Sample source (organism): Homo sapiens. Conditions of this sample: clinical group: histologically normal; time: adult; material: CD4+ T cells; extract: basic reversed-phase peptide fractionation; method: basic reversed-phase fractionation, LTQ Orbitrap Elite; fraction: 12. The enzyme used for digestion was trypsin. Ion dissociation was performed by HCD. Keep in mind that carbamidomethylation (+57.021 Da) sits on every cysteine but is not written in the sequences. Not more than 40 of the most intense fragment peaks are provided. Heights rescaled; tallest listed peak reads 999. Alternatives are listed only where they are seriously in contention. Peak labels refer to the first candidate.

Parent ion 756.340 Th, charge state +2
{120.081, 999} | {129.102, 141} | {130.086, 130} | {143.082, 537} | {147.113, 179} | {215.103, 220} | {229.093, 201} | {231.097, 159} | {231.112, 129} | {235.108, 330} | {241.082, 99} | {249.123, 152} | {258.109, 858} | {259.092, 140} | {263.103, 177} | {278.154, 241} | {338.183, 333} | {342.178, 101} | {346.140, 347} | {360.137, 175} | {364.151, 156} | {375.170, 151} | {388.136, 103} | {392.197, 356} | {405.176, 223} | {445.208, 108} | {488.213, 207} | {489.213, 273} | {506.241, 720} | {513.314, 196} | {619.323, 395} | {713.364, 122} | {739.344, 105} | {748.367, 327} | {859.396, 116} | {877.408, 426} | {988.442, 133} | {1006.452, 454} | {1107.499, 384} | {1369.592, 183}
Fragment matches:
mz,ion
120.081,immonium F
129.102,y1-H2O
130.086,y1-NH3
143.082,b1
147.113,y1
229.093,internal-NN
231.097,internal-TE
231.112,internal-FT-H2O
235.108,internal-DF-CO
241.082,internal-EE-H2O
249.123,internal-FT
258.109,b2
259.092,internal-EE
263.103,internal-DF
278.154,y2
342.178,internal-INN
346.140,internal-DFT-H2O
360.137,internal-NNM
364.151,internal-DFT
375.170,y3-NH3
388.136,internal-EEE
392.197,y3
405.176,b3
488.213,b4-H2O
489.213,y4-NH3
506.241,y4
619.323,y5
748.367,y6
859.396,y7-H2O
877.408,y7
1107.499,y9
1369.592,y11
Peptide candidates:
* [+43.0058]-VDFTEEEINNMK 99%
Modified residues: carbamylation on the N-terminus
Chemical formula: C63H98N16O25S
Intensity explained: 84%
Cleavages seen: 10 of 11
Protein match: Ras GTPase-activating-like protein IQGAP1 (IQGAP1, P46940)
Location: 175-186
Measured neutral mass: 1510.665 Da
Order not fixed by the main ion series: T4-E5